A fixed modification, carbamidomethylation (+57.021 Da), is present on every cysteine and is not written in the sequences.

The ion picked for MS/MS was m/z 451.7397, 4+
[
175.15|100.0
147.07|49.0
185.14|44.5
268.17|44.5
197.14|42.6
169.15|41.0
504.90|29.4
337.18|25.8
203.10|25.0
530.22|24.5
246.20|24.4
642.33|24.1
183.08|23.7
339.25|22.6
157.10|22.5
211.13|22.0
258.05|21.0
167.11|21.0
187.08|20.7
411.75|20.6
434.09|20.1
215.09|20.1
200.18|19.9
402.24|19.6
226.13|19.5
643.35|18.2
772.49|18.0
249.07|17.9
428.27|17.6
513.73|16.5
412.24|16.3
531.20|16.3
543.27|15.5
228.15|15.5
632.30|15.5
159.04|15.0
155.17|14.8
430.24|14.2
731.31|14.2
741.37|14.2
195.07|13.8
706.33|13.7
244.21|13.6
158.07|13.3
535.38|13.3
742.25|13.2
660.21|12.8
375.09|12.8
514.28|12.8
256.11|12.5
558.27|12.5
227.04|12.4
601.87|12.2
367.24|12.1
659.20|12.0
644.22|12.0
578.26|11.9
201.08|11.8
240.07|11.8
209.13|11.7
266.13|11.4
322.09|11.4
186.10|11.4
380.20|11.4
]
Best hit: DSAQEAGHHVVDKAIVK (confidence 0.99)
PTMs: none | Calculated monoisotopic mass: 1802.9275 Da | Error: +1.2 ppm | Bonds covered: 9 of 16 | Protein match: Molybdenum cofactor biosynthesis protein B (moaB, P0AF00) | Species: Escherichia coli | Precursor neutral mass: 1802.930 Da | Residues whose order the peaks leave open: D1-S2, A3-Q4, E5-A6, H9-V10, V11-K13, A14-I15
Peak labels:
y1 147.07
a2 175.15
b2-H2O 185.14
b2 203.10
y2 246.20
b3-H2O 256.11
b4 402.24
y4 430.24
y9++ 504.90
y11++ 601.87
b7 659.20
y7 772.49

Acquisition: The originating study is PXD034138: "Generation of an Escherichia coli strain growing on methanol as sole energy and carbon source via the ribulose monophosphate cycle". Species sampled: Escherichia coli. Experimental condition: material: cells. Enzymatic digestion was performed using trypsin. These spectra were measured on Orbitrap Fusion Lumos. Fragment tolerance: 0.5 m/z.